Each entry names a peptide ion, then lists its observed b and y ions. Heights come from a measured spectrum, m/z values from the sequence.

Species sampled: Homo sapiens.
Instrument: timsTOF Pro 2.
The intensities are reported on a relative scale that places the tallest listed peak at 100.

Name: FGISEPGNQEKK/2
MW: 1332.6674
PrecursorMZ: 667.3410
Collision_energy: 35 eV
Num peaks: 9
318.181 57 b3
404.250 71 y3
534.256 72 b5
646.352 57 y5
800.426 39 y7
929.469 44 y8
1016.501 29 y9
1059.474 100 b10
1129.585 9 y10

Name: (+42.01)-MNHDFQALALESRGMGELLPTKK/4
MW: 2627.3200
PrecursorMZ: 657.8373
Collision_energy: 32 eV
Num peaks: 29
344.131 22 b5++
376.255 32 y3
408.161 67 b6++
443.679 66 b7++
473.308 50 y4
500.221 61 b8++
535.740 67 b9++
540.187 10 b4
586.392 36 y5
658.871 51 y12++
687.255 43 b5
699.476 38 y6
723.393 49 y13++
779.935 100 y14++
815.314 25 b6
815.453 53 y15++
828.519 31 y7
871.995 67 y16++
872.401 39 b15++
885.540 35 y8
886.351 92 b7
907.514 65 y17++
965.433 29 b17++
999.435 50 b8
1021.975 46 b18++
1045.077 49 y19++
1070.472 33 b9
1073.602 4 y10
1183.556 21 b10

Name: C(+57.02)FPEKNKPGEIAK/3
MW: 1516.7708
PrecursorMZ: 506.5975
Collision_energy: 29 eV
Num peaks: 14
308.106 29 b2
371.727 37 y7++
452.721 23 b7++
460.277 14 y4
492.795 27 y9++
517.298 32 y5
534.202 17 b4
605.843 100 y11++
614.351 27 y6
679.377 27 y12++
742.446 20 y7
856.489 14 y8
984.584 14 y9
1113.626 23 y10

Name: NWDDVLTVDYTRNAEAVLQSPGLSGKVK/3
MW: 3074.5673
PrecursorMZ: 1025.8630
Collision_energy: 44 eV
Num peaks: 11
518.330 73 y5
631.414 90 y6
796.871 100 b13++
844.384 34 b7
872.520 71 y9
928.023 89 y18++
943.452 72 b8
1000.579 83 y10
1113.663 52 y11
1223.669 48 y23++
1388.230 68 y26++

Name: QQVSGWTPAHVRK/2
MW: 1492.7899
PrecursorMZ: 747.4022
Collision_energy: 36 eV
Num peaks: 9
402.282 67 y3
686.326 42 b6
707.431 100 y6
808.479 65 y7
994.558 47 y8
1051.580 36 y9
1138.612 37 y10
1237.680 44 y11
1347.692 38 b12

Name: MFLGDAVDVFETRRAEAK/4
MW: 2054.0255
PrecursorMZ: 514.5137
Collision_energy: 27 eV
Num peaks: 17
218.150 26 y2
279.116 13 b2
554.299 37 y9++
564.249 26 b5
574.331 19 y5
603.833 8 y10++
635.286 24 b6
661.347 100 y11++
710.881 38 y12++
730.432 2 y6
746.399 25 y13++
803.913 22 y14++
831.480 16 y7
832.424 93 y15++
888.966 20 y16++
948.450 18 b9
962.500 12 y17++

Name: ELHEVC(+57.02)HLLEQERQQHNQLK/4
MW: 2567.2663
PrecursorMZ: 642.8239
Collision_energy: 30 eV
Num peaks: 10
453.200 81 b7++
502.298 38 y4
608.304 5 b5
654.842 96 y10++
719.363 100 y11++
768.334 53 b6
775.905 43 y12++
832.447 47 y13++
901.436 42 b14++
905.393 33 b7

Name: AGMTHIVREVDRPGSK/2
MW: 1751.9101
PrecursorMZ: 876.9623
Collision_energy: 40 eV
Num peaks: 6
388.219 99 y4
544.320 33 y5
710.365 100 b7
758.416 87 y7
866.466 88 b8
1209.604 38 b11

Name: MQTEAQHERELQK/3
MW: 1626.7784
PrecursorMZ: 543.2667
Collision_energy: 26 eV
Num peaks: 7
361.154 19 b3
569.802 86 y9++
673.399 48 y5
684.847 100 y11++
748.876 43 y12++
802.442 68 y6
939.501 37 y7

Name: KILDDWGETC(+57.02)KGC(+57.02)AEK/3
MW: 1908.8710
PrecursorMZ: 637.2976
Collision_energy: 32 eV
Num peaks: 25
276.155 21 y2
355.270 27 b3
470.297 31 b4
477.213 100 y8++
507.223 11 y4
564.245 44 y5
570.245 19 y10++
585.324 49 b5
609.777 38 b10++
663.284 55 y11++
692.340 62 y6
720.798 36 y12++
771.404 15 b6
778.311 32 y13++
828.425 25 b7
834.853 70 y14++
852.370 30 y7
882.390 34 b15++
891.395 57 y15++
953.418 25 y8
957.468 3 b8
1058.515 9 b9
1082.460 20 y9
1139.482 20 y10
1325.561 13 y11

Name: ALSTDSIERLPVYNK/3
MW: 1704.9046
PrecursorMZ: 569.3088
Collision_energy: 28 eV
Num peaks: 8
620.340 58 y5
667.359 22 y11++
717.883 60 y12++
761.399 100 y13++
780.407 72 b14++
817.941 36 y14++
1018.568 45 y8
1131.652 32 y9